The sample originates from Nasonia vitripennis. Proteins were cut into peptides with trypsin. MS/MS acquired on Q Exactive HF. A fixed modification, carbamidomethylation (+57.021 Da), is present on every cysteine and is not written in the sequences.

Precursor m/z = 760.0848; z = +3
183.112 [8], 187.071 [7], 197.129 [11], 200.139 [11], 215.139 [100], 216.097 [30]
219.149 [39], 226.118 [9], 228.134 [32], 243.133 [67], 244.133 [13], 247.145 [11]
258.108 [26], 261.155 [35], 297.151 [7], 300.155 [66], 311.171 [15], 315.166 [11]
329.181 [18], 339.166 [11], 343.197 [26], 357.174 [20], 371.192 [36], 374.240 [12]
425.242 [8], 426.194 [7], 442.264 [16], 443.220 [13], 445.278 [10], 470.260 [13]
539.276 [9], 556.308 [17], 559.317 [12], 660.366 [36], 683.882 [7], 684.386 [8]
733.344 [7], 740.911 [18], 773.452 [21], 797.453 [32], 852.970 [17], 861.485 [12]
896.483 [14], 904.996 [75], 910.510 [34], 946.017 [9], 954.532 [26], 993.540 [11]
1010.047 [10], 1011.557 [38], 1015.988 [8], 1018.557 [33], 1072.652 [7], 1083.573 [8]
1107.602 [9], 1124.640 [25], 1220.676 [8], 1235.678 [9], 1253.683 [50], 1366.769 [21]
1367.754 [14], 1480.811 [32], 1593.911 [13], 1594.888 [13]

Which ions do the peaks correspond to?
261.155: y2 +NK
374.240: y3 +L
445.278: y4 +A
559.317: y5 +N
660.366: y6 +T
773.452: y7 +I
910.510: y8 +H
1011.557: y9 +T
1124.640: y10 +L
1253.683: y11 +E
1366.769: y12 +I
683.882: y12++
1480.811: y13 +N
740.911: y13++
797.453: y14++ +L
861.485: y15++ +Q
904.996: y16++ +S
954.532: y17++ +V
1018.557: y19++ +GA
243.133: b2 +LE
300.155: b3 +G
371.192: b4 +A
470.260: b5 +V
993.540: y9-H2O
1235.678: y11-H2O
852.970: y15-NH3++
896.483: y16-NH3++
946.017: y17-NH3++
1010.047: y19-NH3++
539.276: b6-H2O
215.139: a2
343.197: a4
442.264: a5
187.071: int(EG)
200.139: int(LN-CO)
216.097: int(SQ)
228.134: int(LN)
258.108: int(EGA)
311.171: int(SQL-H2O)
315.166: int(VSQ)
329.181: int(SQL)
339.166: int(NIE-H2O)
357.174: int(NIE)
684.386: y12++ iso1

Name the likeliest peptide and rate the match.
LEGAVSQLNIELTHITNALNK
Probability: 99%
Alternatives: none

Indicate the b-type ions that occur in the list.
b2, b3, b4 and b5.

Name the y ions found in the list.
y2, y3, y4, y5, y6, y7, y8, y9, y10, y11, y12, y13, y14, y15, y16, y17 and y19.